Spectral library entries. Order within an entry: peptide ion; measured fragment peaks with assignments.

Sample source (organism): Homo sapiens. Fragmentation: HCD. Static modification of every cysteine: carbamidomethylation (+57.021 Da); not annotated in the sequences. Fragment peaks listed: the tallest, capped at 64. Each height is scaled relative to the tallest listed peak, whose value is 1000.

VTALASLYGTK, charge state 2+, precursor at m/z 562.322
110.071 : 170
120.081 : 254
128.107 : 332
129.102 : 376 "y1-H2O+"
130.065 : 198
130.086 : 141 "y1-NH3+"
132.081 : 147
136.076 : 285 "imm. Y"
143.081 : 121
143.118 : 83
145.097 : 180
147.113 : 216 "y1+"
155.117 : 107
157.133 : 264
159.077 : 61
159.092 : 935
170.060 : 165
171.149 : 172
173.092 : 192
173.128 : 766 "a2+"
175.119 : 269
183.113 : 805 "b2-H2O+"
185.128 : 126
187.086 : 110
201.123 : 516 "b2+"
202.118 : 117
209.128 : 90
211.181 : 61
230.113 : 89
230.150 : 71 "y2-H2O+"
241.134 : 61
248.160 : 121 "y2+"
254.150 : 1000 "b3-H2O+"
258.161 : 119
268.165 : 78 "internal TAL-H2O"
272.160 : 217 "b3+"
286.176 : 148 "internal TAL"
288.202 : 71
305.182 : 469 "y3+"
325.186 : 147
343.196 : 112 "internal ALAS"
357.249 : 101
367.233 : 89 "b4-H2O+"
428.290 : 63
438.270 : 98 "b5-H2O+"
450.239 : 74 "y4-H2O+"
456.286 : 62
468.245 : 692 "y4+"
544.296 : 86
581.342 : 224
650.367 : 87
668.320 : 110
668.377 : 555
721.407 : 100
739.351 : 243
739.419 : 911
834.498 : 67
852.427 : 172
852.511 : 477
905.543 : 80
923.460 : 274
923.555 : 620
1024.504 : 122
1024.610 : 214
Estimated confidence: 0.99